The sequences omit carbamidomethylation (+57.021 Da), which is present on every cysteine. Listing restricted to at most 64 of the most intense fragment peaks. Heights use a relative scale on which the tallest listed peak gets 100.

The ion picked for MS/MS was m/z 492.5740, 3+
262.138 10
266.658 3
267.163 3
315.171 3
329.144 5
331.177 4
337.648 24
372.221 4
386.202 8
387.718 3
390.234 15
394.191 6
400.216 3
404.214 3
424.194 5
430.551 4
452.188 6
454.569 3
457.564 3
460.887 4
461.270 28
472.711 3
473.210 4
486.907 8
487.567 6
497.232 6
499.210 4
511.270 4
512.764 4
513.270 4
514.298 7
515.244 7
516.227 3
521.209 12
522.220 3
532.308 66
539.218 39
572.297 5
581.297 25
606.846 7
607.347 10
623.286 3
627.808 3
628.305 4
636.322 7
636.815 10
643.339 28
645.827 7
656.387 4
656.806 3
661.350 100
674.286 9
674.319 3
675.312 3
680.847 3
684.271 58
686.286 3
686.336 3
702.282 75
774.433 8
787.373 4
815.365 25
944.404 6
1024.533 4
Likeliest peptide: DAQHSYIEAAKDK
Probability correct: 0.99
Competing matches: none
PTMs: none
Formula: C63H98N18O23
Theoretical neutral mass: 1474.7052 Da
Mass error: -3.4 ppm
Bond coverage: 11 of 12
Assignments:
y2	262.138
y5++	266.658
y6++	331.177
y3-H2O	372.221
int AAKD	386.202
y7++	387.718
y3	390.234
int EAAK	400.216
a4	424.194
y11+++	430.551
b4	452.188
y4	461.270
b8++	472.711
y9++	512.764
y9++ 13C	513.270
y5-H2O	514.298
b5-H2O	521.209
y5	532.308
b5	539.218
y10-H2O++	572.297
y10++	581.297
y11-H2O++	636.322
y11-NH3++	636.815
y6-H2O	643.339
y6	661.350
a6	674.286
y12++	680.847
b6-H2O	684.271
b6	702.282
y7	774.433
a7	787.373
b7	815.365
b8	944.404
y9	1024.533

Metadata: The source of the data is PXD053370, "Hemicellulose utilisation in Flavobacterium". The sample analysed here came from Flavobacterium sp. F52. Recorded for this sample: strain: DSM2064 (UW101); material: whole cells; medium: minimal A medium with glucose. Protein digestion was performed with trypsin. Tandem mass spectra were obtained on Orbitrap Fusion.